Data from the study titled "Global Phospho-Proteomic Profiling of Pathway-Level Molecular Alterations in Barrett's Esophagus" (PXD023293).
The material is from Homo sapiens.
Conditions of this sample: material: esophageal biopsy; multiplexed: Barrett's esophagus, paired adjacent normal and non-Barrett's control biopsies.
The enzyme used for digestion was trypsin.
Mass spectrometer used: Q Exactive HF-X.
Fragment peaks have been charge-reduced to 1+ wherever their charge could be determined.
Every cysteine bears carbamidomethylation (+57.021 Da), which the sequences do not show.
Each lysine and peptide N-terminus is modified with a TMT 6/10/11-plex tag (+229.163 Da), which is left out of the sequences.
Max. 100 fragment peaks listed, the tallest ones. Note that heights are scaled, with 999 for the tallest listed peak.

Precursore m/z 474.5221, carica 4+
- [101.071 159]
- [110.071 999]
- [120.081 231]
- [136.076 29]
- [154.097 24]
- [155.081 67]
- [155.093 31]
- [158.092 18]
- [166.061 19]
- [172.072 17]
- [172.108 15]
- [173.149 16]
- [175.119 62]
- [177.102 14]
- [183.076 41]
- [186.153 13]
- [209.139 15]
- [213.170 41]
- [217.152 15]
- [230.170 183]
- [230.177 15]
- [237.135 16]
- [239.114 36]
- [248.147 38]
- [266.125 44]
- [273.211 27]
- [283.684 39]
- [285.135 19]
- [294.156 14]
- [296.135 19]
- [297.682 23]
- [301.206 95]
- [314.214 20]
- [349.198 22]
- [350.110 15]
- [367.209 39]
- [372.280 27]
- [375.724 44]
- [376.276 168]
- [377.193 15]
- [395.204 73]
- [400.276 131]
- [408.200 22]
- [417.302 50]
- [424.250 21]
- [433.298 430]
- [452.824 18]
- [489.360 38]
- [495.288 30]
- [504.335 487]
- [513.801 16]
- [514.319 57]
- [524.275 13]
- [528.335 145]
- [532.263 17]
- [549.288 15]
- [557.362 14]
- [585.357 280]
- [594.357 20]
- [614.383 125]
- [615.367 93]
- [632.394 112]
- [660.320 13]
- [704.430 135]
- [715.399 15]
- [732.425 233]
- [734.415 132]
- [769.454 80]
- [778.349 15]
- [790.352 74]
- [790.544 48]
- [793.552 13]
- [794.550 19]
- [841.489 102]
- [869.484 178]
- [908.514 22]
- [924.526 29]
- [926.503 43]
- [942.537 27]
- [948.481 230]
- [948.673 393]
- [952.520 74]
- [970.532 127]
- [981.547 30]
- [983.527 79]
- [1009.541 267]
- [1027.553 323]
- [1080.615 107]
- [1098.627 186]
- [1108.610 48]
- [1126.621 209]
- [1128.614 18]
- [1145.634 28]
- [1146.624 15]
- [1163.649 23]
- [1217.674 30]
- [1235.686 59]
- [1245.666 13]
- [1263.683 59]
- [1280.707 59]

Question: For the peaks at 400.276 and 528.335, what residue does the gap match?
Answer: The spacing of 128.059 matches glutamine (Q), whose residue mass is 128.059.

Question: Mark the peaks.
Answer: 376.276 [y1 +K]; 433.298 [y2 +G]; 217.152 [y2++]; 504.335 [y3 +A]; 632.394 [y4 +Q]; 769.454 [y5 +H]; 513.801 [y8++ +TGV]; 1163.649 [y9 +H]; 301.206 [b1 +A]; 400.276 [b2 +V]; 528.335 [b3 +Q]; 585.357 [b4 +G]; 732.425 [b5 +F]; 869.484 [b6 +H]; 970.532 [b7 +T]; 1027.553 [b8 +G]; 1126.621 [b9 +V]; 1263.683 [b10 +H]; 614.383 [y4-H2O]; 615.367 [y4-NH3]; 908.514 [y7-NH3]; 1145.634 [y9-H2O]; 1146.624 [y9-NH3]; 715.399 [b5-NH3]; 952.520 [b7-H2O]; 1009.541 [b8-H2O]; 1108.610 [b9-H2O]; 1245.666 [b10-H2O]; 273.211 [a1]; 372.280 [a2]; 557.362 [a4]; 704.430 [a5]; 841.489 [a6]; 942.537 [a7]; 1098.627 [a9]; 1235.686 [a10]; 209.139 [internal VH-CO]; 237.135 [internal VH]; 239.114 [internal HT]; 266.125 [internal HQ]; 285.135 [internal FH]; 294.156 [internal GVH]; 296.135 [internal HTG]; 395.204 [internal HTGV]; 101.071 [imm. Q]; 110.071 [imm. H]; 120.081 [imm. F]; 230.170 [cleaved tag]

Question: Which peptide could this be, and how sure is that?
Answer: AVQGFHTGVHQAGK
Estimated confidence: 0.99
Other candidates: none found

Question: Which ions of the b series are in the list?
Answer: b1, b2, b3, b4, b5, b6, b7, b8, b9 and b10.

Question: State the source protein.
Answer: Suprabasin (SBSN, Q6UWP8), residues 476 to 489.

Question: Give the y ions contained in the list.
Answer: y1, y2, y3, y4, y5, y8 and y9.

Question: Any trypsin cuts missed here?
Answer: Missed sites: 0.